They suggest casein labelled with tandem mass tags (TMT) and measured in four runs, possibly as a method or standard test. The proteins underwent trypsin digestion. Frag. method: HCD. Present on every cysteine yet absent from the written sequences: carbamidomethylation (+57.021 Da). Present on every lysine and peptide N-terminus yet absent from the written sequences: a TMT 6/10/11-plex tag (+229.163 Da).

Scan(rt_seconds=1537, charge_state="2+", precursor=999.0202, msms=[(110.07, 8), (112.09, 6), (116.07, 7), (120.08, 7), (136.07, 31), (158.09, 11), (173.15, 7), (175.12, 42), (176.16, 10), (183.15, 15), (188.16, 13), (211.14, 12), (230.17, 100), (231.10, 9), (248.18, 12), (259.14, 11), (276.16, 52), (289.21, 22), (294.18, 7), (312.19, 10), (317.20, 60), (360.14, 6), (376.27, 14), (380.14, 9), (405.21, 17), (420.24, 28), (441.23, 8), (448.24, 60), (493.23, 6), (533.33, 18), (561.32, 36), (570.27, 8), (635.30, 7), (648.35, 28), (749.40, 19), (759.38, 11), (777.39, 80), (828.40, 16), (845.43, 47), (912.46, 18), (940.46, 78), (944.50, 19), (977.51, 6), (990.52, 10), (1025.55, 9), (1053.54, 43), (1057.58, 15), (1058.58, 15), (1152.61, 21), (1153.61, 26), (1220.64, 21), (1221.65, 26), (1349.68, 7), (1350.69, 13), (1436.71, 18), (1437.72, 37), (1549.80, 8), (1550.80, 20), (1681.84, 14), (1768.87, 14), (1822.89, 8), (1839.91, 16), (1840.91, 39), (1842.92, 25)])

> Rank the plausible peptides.
SMLSEYIVPLTEETR
Chance of being right: 0.99

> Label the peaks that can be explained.
112.09: immonium R-17, 136.07: immonium Y, 158.09: y1-17, 175.12: y1, 183.15: int PL-28, 211.14: int PL, 230.17: whole tag, 231.10: int TE, 259.14: y2-17, 276.16: y2, 289.21: a1, 294.18: int PLT-18, 312.19: int PLT, 317.20: b1, 360.14: int TEE, 380.14: int SEY, 405.21: y3, 420.24: a2, 441.23: int PLTE, 448.24: b2, 493.23: int LSEY, 533.33: a3, 561.32: b3, 570.27: int PLTEE, 635.30: y5, 648.35: b4, 749.40: a5, 759.38: b5-18, 777.39: b5, 828.40: y7-17, 845.43: y7, 912.46: a6, 940.46: b6, 944.50: y8, 1025.55: a7, 1053.54: b7, 1057.58: y9, 1058.58: y9 M+1, 1152.61: b8, 1153.61: b8 M+1, 1220.64: y10, 1221.65: y10 M+1, 1349.68: y11, 1436.71: y12, 1549.80: y13